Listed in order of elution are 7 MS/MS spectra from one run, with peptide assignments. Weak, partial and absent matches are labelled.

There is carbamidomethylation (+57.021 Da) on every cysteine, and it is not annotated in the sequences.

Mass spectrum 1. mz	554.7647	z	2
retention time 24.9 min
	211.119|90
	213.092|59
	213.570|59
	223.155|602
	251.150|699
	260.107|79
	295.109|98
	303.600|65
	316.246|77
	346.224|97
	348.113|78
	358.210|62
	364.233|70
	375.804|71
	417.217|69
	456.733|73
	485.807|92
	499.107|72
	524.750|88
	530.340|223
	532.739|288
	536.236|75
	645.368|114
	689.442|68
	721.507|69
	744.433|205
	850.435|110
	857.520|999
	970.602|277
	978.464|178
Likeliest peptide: unassigned
Measured neutral mass: 1107.515 Da
Several fragments fit a peptide of similar m/z: HLLVDKNIR, 2+, precursor 554.34. Ions: b2 251.150, b3 364.233, y4 530.340, y5 645.368, y6 744.433, y7 857.520, y8 970.602

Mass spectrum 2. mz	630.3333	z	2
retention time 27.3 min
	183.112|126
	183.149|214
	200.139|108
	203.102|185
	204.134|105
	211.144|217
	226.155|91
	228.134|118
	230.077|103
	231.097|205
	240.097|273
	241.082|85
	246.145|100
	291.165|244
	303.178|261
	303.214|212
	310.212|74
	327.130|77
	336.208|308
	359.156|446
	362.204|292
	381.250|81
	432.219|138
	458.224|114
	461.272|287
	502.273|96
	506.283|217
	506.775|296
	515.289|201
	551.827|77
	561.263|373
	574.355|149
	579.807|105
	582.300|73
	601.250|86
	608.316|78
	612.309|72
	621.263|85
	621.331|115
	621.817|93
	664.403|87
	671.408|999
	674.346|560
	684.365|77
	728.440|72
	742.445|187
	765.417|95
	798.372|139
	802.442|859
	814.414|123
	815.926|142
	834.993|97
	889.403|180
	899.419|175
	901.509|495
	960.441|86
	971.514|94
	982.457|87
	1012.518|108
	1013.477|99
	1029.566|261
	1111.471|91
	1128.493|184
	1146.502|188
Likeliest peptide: TAADTLTDPAKR
Assignment confidence: doubtful
Measured neutral mass: 1258.652 Da
Annotation:
* 303.214 = y2
* 359.156 = b4
* 579.807 = y11^2
* 621.331 = parent-18^2
* 621.817 = parent-17^2
* 901.509 = y8

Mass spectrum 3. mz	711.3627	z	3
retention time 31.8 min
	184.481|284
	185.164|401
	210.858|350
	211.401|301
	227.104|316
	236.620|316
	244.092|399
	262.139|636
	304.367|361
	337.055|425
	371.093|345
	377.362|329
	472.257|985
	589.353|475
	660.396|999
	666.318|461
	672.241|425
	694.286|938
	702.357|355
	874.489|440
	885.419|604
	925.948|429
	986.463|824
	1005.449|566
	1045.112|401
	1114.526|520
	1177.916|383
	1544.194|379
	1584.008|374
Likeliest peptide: (ac)-ADEKVKDTGGSQDVALTIDK
Assignment confidence: fairly confident
Molecular formula: C89H150N24O36
Error: +0.8 ppm
Matched intensity: 24%
Measured neutral mass: 2131.066 Da
Annotation:
* 262.139 = y2
* 589.353 = y5
* 660.396 = y6
* 874.489 = y8
* 986.463 = b9

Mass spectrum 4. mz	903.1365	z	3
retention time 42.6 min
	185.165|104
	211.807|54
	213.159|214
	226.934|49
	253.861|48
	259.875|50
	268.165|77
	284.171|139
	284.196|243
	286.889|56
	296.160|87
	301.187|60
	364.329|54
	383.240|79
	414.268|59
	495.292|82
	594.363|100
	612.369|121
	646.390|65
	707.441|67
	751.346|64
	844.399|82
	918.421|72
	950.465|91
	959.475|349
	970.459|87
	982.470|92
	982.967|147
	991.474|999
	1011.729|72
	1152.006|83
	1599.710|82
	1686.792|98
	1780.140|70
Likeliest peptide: no peptide assigned
Measured neutral mass: 2706.388 Da

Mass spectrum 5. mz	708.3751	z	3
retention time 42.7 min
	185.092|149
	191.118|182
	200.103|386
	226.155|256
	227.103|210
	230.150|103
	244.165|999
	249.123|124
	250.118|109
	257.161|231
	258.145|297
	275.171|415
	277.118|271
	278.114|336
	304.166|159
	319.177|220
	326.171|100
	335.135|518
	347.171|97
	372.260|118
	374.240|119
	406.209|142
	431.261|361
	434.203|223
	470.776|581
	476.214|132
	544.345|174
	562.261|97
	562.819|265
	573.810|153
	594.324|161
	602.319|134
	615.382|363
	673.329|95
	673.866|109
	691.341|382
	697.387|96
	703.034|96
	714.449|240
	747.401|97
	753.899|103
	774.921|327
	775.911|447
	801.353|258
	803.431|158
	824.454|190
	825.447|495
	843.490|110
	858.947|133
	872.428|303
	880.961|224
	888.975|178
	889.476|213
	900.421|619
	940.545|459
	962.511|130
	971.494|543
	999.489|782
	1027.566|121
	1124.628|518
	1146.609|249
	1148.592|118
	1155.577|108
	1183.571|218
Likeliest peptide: not identified
Measured neutral mass: 2122.103 Da

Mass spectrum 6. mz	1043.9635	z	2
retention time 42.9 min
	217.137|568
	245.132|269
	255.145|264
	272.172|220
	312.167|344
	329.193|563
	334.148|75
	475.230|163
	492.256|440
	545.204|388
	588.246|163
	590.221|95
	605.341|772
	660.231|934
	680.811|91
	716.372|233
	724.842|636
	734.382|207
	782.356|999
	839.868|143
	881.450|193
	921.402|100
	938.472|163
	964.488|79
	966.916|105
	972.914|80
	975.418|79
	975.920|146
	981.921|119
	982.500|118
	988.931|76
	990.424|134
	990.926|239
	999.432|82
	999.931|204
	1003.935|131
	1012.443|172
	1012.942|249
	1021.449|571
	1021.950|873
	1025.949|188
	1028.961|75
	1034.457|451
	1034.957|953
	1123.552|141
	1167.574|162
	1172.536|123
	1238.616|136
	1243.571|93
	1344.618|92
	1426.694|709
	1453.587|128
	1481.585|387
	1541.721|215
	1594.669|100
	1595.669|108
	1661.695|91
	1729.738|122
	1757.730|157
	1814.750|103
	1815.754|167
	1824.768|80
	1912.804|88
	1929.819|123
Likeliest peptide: no reliable match
Measured neutral mass: 2085.912 Da

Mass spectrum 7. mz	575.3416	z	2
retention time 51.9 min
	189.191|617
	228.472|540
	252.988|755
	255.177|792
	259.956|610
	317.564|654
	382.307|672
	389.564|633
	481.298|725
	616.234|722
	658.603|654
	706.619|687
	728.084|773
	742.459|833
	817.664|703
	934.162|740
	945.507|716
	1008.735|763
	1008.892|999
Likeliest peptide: no reliable match
Measured neutral mass: 1148.669 Da

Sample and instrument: Organism(s): Thermochaetoides thermophila. Sample details: material: purified mitochondrial complex I. Proteolysis was carried out with trypsin. Acquisition: HCD on Orbitrap Fusion Lumos.